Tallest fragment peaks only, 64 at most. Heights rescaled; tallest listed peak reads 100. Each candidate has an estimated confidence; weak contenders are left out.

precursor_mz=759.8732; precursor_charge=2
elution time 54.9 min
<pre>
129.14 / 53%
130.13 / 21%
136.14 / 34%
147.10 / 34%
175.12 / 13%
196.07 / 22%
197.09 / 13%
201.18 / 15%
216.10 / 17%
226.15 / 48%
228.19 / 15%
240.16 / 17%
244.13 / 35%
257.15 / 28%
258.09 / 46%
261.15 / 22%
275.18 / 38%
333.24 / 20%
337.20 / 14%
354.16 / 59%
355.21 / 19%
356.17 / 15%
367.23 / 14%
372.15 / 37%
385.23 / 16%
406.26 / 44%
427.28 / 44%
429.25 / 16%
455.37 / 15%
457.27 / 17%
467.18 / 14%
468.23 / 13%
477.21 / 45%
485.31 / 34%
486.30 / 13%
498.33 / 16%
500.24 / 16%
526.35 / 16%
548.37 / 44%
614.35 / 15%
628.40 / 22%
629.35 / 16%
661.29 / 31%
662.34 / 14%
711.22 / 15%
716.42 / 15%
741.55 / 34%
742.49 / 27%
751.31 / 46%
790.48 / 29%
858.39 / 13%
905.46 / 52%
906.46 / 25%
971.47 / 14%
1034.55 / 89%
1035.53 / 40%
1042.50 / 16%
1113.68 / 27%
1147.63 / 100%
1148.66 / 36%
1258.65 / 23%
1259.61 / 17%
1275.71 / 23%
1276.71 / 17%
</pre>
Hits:
  [+27.9949]-SKQLEDELAAMQK (prob. 85%)
  another sequence or form (prob. 15%)
Calculated mass: 1517.7396 Da | Precursor mass error: -5.1 ppm | Intensity explained: 66% | Bond coverage: 11 of 12 | Protein's organism: Homo sapiens | Residues the ladder does not order: S1-K2
Ions assigned: 147.10 (y1), 275.18 (y2), 406.26 (y3), 477.21 (y4), 548.37 (y5), 661.29 (y6), 790.48 (y7), 905.46 (y8), 1034.55 (y9), 1147.63 (y10), 1275.71 (y11), 244.13 (b2), 372.15 (b3), 485.31 (b4), 614.35 (b5), 858.39 (b7), 971.47 (b8), 1042.50 (b9), 1113.68 (b10), 129.14 (y1-H2O), 257.15 (y2-H2O), 1258.65 (y11-NH3), 226.15 (b2-H2O), 354.16 (b3-H2O), 216.10 (a2), 457.27 (a4), 751.31 (prec-H2O++), 486.30 (b4 isotope), 662.34 (y6 isotope), 906.46 (y8 isotope), 1035.53 (y9 isotope), 1148.66 (y10 isotope), 1259.61 (y11-NH3 isotope), 1276.71 (y11 isotope)

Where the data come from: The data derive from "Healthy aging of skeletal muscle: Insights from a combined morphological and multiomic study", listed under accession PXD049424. The biological source of the sample is Homo sapiens. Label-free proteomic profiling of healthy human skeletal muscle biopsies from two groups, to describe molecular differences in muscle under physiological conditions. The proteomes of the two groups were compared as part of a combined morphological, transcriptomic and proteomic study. Protease for the digest: trypsin. MS instrument: Orbitrap Fusion Lumos | fragmentation: HCD. MS2 resolution: low (0.5 m/z tolerance).